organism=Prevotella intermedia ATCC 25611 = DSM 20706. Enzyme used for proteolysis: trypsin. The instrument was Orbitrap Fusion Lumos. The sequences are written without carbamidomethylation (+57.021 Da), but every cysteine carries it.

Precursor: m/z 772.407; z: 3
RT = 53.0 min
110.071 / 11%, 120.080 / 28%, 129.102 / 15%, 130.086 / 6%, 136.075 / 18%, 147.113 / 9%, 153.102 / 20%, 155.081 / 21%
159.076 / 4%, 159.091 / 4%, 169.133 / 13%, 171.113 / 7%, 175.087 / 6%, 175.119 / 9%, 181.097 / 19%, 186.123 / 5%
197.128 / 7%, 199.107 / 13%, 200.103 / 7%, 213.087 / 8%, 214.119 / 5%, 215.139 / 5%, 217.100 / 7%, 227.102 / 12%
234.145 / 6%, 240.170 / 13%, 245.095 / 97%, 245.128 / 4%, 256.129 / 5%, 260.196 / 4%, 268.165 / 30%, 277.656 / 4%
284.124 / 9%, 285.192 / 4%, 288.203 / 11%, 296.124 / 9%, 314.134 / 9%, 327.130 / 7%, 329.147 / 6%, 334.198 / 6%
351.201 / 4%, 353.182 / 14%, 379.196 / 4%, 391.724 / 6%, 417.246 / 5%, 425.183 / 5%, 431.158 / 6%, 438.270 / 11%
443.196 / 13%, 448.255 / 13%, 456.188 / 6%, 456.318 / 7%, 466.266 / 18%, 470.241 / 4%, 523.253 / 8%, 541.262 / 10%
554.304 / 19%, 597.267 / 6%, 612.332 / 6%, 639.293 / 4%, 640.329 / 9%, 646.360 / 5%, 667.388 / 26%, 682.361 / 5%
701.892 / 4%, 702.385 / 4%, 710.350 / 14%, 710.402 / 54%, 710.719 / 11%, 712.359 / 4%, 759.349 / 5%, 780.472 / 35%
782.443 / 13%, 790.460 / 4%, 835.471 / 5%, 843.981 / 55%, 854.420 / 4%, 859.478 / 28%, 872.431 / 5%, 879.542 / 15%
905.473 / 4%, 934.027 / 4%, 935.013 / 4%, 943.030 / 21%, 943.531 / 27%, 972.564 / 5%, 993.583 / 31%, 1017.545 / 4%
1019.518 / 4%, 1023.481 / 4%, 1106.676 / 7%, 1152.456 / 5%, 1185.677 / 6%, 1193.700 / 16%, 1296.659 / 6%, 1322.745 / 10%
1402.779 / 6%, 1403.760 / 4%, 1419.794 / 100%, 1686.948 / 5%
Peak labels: 175.119 [y1]; 288.203 [y2]; 417.246 [y3]; 554.304 [y4]; 277.656 [y4^2]; 667.388 [y5]; 334.198 [y5^2]; 780.472 [y6]; 879.542 [y7]; 993.583 [y8]; 1106.676 [y9]; 1193.700 [y10]; 1322.745 [y11]; 1419.794 [y12]; 710.402 [y12^2]; 1686.948 [y15]; 843.981 [y15^2]; 943.030 [y17^2]; 284.124 [b3]; 431.158 [b4]; 1402.779 [y12-NH3]; 701.892 [y12-NH3^2]; 835.471 [y15-NH3^2]; 934.027 [y17-H2O^2]; 159.076 [a2]; 256.129 [a3]; 268.165 [internal PGI]; 296.124 [internal PES-H2O]; 314.134 [internal PES]; 353.182 [internal PTPG]; 443.196 [internal PM[Oxidation]PT]; 466.266 [internal PTPGI]; 541.262 [internal PESLN]; 597.267 [internal PM[Oxidation]PTPG]; 640.329 [internal PESLNV]; 110.071 [immonium H]; 943.531 [y17^2 M+1]
Possible sequences:
1. GEPM[Oxidation]PTPGIPESLNVLLHELR [very strong, 99%]
Mods: oxidation on M4 | Molecular formula: C102H167N27O32S | Theoretical neutral mass: 2314.1991 Da | Explained intensity: 51% | Cleavages seen: 15 of 20 | Protein: DNA-directed RNA polymerase subunit beta (rpoB, A0A2D3LHQ5) | Species: Prevotella intermedia | Neutral mass: 2314.199 Da